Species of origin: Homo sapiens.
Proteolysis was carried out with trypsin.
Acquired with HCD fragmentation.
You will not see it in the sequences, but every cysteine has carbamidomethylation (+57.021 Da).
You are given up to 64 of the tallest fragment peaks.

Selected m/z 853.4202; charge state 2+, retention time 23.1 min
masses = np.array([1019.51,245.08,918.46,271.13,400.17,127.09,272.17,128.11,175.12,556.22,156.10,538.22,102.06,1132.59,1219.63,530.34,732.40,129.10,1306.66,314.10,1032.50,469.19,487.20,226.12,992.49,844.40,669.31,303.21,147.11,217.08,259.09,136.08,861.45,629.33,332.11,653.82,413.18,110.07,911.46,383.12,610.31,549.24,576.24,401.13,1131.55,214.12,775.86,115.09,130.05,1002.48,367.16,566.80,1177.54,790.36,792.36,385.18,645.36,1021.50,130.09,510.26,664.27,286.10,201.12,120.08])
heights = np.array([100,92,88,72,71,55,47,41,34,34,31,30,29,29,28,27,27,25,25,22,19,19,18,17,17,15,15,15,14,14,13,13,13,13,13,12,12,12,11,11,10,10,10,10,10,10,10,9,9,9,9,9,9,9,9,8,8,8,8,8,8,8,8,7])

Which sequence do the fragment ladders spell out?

The precursor appears at m/z 853.4202 with charge 2+; its neutral mass is 1704.826 Da.

y series (read from the C-terminus; start 19.018, water plus a proton):
y1 147.11: +128.09 = K
y2 303.21: +156.10 = R
y4 530.34: +227.13 = maybe A + R, or L/I + N, or Q + V; order not shown
y5 645.36: +115.02 = D
y6 732.40: +87.04 = S
y7 861.45: +129.05 = E
y8 918.46: +57.01 = G
y9 1019.51: +101.05 = T
y10 1132.59: +113.08 = L/I
y11 1219.63: +87.04 = S
y12 1306.66: +87.03 = S
MH+ exceeds the last y ion by 399.17, corresponding to an unassigned stretch

Beginning at a proton (1.007), read the b ions from the N-terminus:
b1 156.10: +155.09 = L/I with the terminal +42.01
b2 271.13: +115.03 = D
b3 400.17: +129.04 = E
b4 487.20: +87.03 = S

These singly charged ions give only part of the sequence: (ac)-LDESSLTGESD(227.13 Da)RK. Each L may be isoleucine.

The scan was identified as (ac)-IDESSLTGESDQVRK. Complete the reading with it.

227.13 Da is QV, whose residues add up to 227.127.
Calculated mass 1704.817 Da; observed 1704.826 Da.

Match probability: 90%
Explained peaks:
E immonium: 102.06
a1: 128.11
y1-H2O: 129.10
y1-NH3: 130.09
y1: 147.11
b1: 156.10
internal SL: 201.12
internal ES: 217.08
internal DE: 245.08
b2: 271.13
y2: 303.21
internal DES-H2O: 314.10
internal DES: 332.11
b3: 400.17
b4-H2O: 469.19
b4: 487.20
y9^2: 510.26
y4: 530.34
b5-H2O: 556.22
y10^2: 566.80
y11^2: 610.31
y5: 645.36
y12^2: 653.82
b6-H2O: 669.31
y6: 732.40
y14^2: 775.86
p-H2O^2: 844.40
y7: 861.45
y8: 918.46
y9-NH3: 1002.48
y9: 1019.51
y10: 1132.59
y11: 1219.63
y12: 1306.66